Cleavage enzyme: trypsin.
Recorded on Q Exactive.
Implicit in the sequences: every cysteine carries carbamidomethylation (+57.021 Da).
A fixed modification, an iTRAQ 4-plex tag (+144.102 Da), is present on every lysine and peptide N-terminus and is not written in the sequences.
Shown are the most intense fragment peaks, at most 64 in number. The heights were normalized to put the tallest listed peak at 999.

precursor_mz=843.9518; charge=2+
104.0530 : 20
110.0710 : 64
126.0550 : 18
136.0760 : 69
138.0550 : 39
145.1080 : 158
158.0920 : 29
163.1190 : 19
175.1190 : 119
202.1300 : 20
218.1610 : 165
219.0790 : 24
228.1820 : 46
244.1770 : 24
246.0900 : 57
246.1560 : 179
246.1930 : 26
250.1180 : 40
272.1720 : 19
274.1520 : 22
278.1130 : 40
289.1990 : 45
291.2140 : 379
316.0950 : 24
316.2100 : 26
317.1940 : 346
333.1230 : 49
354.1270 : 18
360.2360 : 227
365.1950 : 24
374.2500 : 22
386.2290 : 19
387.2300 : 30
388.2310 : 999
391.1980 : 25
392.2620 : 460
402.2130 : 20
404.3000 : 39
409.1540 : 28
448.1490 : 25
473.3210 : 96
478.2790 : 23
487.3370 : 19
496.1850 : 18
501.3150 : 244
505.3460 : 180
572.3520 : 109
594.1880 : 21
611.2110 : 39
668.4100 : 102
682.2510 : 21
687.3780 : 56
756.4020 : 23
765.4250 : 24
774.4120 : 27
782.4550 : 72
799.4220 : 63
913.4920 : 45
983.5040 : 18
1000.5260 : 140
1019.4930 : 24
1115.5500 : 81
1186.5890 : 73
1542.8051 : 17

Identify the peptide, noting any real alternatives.
TAAIAN[+0.9840]SMNYLTK (99%)

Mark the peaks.
388.2310: b3
392.2620: y2
291.2140: y1
317.1940: b2
501.3150: b4
360.2360: a3
505.3460: y3
246.1560: b1
218.1610: a1
145.1080: tag ion
1000.5260: y7
572.3520: b5
668.4100: y4
473.3210: a4
1115.5500: y8
1186.5890: y9
782.4550: y5
136.0760: Y immonium
246.0900: internal MN
687.3780: b6
333.1230: internal SMN
913.4920: y6
289.1990: a2
250.1180: internal NY-CO
278.1130: internal NY
409.1540: internal MNY
774.4120: b7
391.1980: internal NYL
448.1490: internal N[+0.9840]SMN
219.0790: internal SM
1019.4930: b9
765.4250: y5-NH3
756.4020: b7-H2O
374.2500: y2-H2O
104.0530: M immonium
487.3370: y3-H2O
496.1850: internal SMNY
983.5040: y7-NH3

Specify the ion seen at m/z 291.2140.
m/z 291.2140 is labelled y1, which refers to the last residue (K), charge 1+.

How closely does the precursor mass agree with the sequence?
The calculated m/z is 843.9524, so the error is -0.7 ppm.